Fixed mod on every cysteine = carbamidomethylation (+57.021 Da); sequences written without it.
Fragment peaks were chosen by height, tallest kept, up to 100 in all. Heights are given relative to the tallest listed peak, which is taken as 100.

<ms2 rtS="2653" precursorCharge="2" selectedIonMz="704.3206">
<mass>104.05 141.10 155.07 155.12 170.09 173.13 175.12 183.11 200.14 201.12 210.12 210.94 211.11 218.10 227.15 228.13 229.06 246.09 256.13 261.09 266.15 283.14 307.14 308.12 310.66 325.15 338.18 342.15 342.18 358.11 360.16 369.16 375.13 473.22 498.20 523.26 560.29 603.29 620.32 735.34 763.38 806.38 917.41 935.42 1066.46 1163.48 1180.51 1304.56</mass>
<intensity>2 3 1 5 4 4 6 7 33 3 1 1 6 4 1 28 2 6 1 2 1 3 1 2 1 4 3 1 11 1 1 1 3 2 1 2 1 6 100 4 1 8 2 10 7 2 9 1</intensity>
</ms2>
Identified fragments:
175.12: y1 +R
338.18: y2 +Y
523.26: y4 +GQ
620.32: y5 +P
735.34: y6 +D
806.38: y7 +A
935.42: y8 +E
1066.46: y9 +M
1180.51: y10 +N
228.13: b2 +NL
342.18: b3 +N
473.22: b4 +M
603.29: y5-NH3
917.41: y8-H2O
1163.48: y10-NH3
210.12: b2-H2O
211.11: b2-NH3
325.15: b3-NH3
200.14: a2
218.10: int(NM-CO)
246.09: int(NM)
261.09: int(ME)
283.14: int(PGQ)
375.13: int(NME)
104.05: imm. M
First choice: NLNMEADPGQYR
Match probability: 99%
Modified residues: none | Calculated mass: 1406.6249 Da | Mass error: +1.3 ppm | Explained intensity: 85% | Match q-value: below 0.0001 | Protein: Basigin (BSG, P35613) | Location: 289-300 | Measured neutral mass: 1406.627 Da | Order not fixed by the main ion series: N1-L2, G9-Q10

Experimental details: Organism: Homo sapiens. Label-free quantitative proteomics of microvessels isolated from human brain samples to measure drug-metabolizing enzymes, transporters and other proteins for use in physiologically based pharmacokinetic models. The samples are individual donor brains. Recorded for this sample: material: brain microvessels; extract: tryptic peptides (FASP). Digestion of the proteins employed trypsin. These are HCD spectra acquired on Q Exactive HF.